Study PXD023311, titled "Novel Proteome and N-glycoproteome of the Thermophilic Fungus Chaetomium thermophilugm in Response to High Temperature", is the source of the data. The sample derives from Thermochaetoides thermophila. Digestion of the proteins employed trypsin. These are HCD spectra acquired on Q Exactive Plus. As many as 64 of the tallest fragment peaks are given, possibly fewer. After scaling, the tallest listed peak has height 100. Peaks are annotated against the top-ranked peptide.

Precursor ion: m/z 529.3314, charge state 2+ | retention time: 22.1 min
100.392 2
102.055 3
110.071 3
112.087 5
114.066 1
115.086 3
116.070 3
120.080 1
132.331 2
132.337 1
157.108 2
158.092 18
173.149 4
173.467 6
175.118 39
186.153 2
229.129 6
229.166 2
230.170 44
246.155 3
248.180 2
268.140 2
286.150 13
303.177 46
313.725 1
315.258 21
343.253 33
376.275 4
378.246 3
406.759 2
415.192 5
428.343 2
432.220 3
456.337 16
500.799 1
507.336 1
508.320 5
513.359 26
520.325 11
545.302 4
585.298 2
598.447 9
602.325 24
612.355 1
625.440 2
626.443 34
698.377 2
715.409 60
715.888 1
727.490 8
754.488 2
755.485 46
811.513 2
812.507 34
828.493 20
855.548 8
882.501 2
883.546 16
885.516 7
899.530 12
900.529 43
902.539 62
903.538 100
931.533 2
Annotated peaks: 175.118 -> y1 +R | 246.155 -> y2 +A | 303.177 -> y3 +G | 432.220 -> y4 +E | 545.302 -> y5 +L | 602.325 -> y6 +G | 715.409 -> y7 +L | 343.253 -> b1 +(tmt)-I | 456.337 -> b2 +L | 513.359 -> b3 +G | 626.443 -> b4 +L | 755.485 -> b5 +E | 812.507 -> b6 +G | 883.546 -> b7 +A | 157.108 -> y1-H2O | 158.092 -> y1-NH3 | 229.129 -> y2-NH3 | 286.150 -> y3-NH3 | 415.192 -> y4-NH3 | 585.298 -> y6-NH3 | 698.377 -> y7-NH3 | 315.258 -> a1 | 428.343 -> a2 | 598.447 -> a4 | 727.490 -> a5 | 855.548 -> a7 | 520.325 -> p-H2O++ | 102.055 -> imm. E | 112.087 -> imm. R-NH3 | 230.170 -> whole tag
Peptide: (tmt)-ILGLEGAR (0.99)
Mods: a TMT 6/10/11-plex tag on the N-terminus
Theoretical neutral mass: 1056.6494 Da
Precursor error: -1.1 ppm
Matched intensity: 64%
Organism: Chaetomium thermophilum
Observed mass: 1056.648 Da
Residues the ladder does not order: none